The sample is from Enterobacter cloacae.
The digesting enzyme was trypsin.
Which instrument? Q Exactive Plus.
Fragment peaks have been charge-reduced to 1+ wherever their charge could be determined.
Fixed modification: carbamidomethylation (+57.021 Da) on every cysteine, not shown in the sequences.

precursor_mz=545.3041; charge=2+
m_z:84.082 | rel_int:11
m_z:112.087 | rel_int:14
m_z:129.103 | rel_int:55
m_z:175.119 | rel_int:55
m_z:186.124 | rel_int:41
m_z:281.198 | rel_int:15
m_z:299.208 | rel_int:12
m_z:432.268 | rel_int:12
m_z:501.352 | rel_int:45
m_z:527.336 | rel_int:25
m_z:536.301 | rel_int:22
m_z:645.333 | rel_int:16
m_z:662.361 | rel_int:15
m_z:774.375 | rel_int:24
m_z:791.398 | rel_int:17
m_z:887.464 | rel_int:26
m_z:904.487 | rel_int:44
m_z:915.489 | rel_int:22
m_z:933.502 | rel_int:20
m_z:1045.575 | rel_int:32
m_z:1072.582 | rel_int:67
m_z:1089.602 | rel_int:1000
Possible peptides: {"GKLETETRR": "very high"}
Calculated mass: 1088.5938 Da
Precursor mass error: -0.2 ppm
Matched intensity: 85%
Bonds covered: 5 of 8
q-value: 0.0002
Protein match: Putative 4-hydroxy-4-methyl-2-oxoglutarate aldolase (HWQ14_06315, A0A7H8UD24)
Location: 192-200
Organism: Enterobacter cloacae
Observed mass: 1088.594 Da
What each peak is:
175.119 → y1
432.268 → y3
662.361 → y5
791.398 → y6
904.487 → y7
186.124 → b2
299.208 → b3
915.489 → b8
645.333 → y5-NH3
774.375 → y6-NH3
887.464 → y7-NH3
281.198 → b3-H2O
536.301 → prec-H2O²⁺
1089.602 → prec
84.082 → immonium K-NH3
112.087 → immonium R-NH3